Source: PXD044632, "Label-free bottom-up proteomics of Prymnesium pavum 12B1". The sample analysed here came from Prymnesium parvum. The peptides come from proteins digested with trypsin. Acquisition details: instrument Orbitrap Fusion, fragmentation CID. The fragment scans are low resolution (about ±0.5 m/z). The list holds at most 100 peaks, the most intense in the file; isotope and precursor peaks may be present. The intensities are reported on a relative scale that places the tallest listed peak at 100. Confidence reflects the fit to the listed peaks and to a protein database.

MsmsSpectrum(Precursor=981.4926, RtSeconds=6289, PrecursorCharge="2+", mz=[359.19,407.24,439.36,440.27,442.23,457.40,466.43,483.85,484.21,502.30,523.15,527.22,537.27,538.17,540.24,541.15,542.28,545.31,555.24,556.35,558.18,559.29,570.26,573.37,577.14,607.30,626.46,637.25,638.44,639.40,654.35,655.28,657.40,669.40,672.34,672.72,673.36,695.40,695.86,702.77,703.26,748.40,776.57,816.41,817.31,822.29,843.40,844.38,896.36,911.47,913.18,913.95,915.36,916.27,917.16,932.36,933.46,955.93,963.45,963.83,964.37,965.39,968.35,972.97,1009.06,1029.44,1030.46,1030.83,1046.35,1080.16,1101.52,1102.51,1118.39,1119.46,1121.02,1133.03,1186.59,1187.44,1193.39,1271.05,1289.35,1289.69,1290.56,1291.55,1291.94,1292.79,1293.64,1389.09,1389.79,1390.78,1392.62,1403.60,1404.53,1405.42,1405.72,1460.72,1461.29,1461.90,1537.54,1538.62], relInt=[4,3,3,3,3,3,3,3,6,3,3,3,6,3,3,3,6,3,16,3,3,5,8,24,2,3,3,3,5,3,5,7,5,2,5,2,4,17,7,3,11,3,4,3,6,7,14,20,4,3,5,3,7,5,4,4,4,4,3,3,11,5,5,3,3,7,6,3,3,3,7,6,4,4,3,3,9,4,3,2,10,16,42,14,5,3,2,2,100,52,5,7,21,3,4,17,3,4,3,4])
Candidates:
1) DTITAAPPQVDLAVYMEK (prob. 0.90)
Modifications: none | Elemental formula: C87H140N20O29S | Source protein: peptidylprolyl isomerase (AB1Y20_018434, A0AB34JPW5) | Location: 82-99 | Taxon: Prymnesium parvum | Measured neutral mass: 1960.971 Da | Stretches of unproven order: D1-A5, P7-A13, M16-K18
Interpreted peaks:
407.24 y(3)
570.26 y(4)
669.40 y(5)
1389.79 y(12)
695.40 y(12)++
1460.72 y(13)
502.30 b(5)
573.37 b(6)
1392.62 b(14)
484.21 b(5)-H2O
555.24 b(6)-H2O
545.31 a(6)
556.35 b(6)-H2O isotope
1390.78 y(12) isotope